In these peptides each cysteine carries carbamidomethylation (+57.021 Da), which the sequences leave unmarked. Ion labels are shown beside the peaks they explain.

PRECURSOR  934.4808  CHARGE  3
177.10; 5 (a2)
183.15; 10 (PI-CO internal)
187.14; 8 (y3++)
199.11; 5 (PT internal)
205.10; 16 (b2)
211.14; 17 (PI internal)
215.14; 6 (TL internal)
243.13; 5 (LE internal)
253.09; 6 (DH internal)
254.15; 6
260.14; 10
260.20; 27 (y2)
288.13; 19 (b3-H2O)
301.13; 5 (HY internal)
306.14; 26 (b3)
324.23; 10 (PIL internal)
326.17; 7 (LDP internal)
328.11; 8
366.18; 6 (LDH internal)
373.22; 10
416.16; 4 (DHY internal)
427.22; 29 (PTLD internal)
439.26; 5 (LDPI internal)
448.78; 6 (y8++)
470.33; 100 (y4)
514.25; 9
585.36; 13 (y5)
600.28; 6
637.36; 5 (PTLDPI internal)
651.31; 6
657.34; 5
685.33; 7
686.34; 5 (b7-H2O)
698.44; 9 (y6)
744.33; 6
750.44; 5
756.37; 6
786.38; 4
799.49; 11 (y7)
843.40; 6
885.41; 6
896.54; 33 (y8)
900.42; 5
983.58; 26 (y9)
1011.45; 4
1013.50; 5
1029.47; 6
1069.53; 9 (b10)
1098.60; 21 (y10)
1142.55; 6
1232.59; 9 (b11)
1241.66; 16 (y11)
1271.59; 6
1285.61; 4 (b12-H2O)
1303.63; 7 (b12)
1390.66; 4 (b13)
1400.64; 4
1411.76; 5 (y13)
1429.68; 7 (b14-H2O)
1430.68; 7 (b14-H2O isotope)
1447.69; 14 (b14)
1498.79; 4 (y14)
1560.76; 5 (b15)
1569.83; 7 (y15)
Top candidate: FGTLEGVLDHYASGIE(+14.02)DSPTLDPILK, 90%
Chemical formula: C127H197N29O42
Monoisotopic mass: 2800.4171 Da
Share of listed intensity explained: 80%
Bond coverage: 17 of 25
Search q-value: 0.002
From protein: Cytochrome-c peroxidase (Fjoh_5007, A5F9V9)
Species: Flavobacterium johnsoniae
Observed mass: 2800.421 Da
Order taken from the database: F1-G2, L4-H10, L25-K26

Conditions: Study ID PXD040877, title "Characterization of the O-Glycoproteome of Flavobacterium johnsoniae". The sample derives from Flavobacterium johnsoniae UW101. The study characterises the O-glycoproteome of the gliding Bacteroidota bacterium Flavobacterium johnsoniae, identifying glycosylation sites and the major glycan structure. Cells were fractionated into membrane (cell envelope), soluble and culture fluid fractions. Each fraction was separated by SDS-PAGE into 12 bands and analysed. Cells fractionated into membrane, soluble and culture fluid; SDS-PAGE, 12 gel bands excised, in-gel trypsin digestion; label-free LC-MS/MS on Orbitrap Fusion Lumos. The protease here was trypsin. Instrument | Orbitrap Fusion Lumos.